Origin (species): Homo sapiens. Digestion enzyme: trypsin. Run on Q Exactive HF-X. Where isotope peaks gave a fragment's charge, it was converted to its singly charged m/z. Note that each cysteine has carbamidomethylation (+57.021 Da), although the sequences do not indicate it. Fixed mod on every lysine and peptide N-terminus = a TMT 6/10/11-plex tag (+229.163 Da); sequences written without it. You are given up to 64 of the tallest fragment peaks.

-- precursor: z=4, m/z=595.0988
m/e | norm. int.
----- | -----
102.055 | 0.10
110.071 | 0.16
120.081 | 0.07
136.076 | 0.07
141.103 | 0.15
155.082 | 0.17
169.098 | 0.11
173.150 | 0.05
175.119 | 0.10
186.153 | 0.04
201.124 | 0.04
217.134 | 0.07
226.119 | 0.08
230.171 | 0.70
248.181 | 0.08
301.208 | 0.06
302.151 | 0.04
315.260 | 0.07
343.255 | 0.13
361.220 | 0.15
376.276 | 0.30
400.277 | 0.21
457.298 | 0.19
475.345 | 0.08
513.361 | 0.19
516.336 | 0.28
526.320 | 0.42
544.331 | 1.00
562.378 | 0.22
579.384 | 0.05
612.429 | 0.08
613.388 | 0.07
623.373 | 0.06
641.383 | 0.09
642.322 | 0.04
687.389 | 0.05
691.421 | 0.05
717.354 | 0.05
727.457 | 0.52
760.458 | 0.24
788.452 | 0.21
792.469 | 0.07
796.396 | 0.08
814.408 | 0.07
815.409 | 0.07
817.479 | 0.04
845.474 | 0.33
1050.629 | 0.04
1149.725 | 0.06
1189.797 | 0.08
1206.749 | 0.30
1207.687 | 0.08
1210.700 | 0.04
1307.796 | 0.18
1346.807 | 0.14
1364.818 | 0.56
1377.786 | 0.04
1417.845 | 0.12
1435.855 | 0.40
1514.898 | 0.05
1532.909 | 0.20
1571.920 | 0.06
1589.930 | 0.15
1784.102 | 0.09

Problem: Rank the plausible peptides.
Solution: LGGSPFGPAGTGKTESVK - high

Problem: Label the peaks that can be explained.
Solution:
  544.331 b4
  230.171 whole tag
  1364.818 y9
  526.320 b4-H2O
  1435.855 y10
  845.474 b7
  376.276 y1
  1206.749 y7
  516.336 a4
  760.458 a6
  562.378 y3
  788.452 b6
  400.277 b2
  1532.909 y11
  457.298 b3
  1307.796 y8
  155.082 int. GP
  141.103 int. PA-CO
  1589.930 y12
  1346.807 y9-H2O
  343.255 b1
  1417.845 y10-H2O
  169.098 int. PA
  102.055 imm(E)
  641.383 b5
  475.345 y2
  226.119 int. GPA
  792.469 y5
  315.260 a1
  120.081 imm(F)
  613.388 a5
  1149.725 y6
  623.373 b5-H2O
  1571.920 y12-H2O
  691.421 y4
  1514.898 y11-H2O
  817.479 a7
  302.151 int. PFG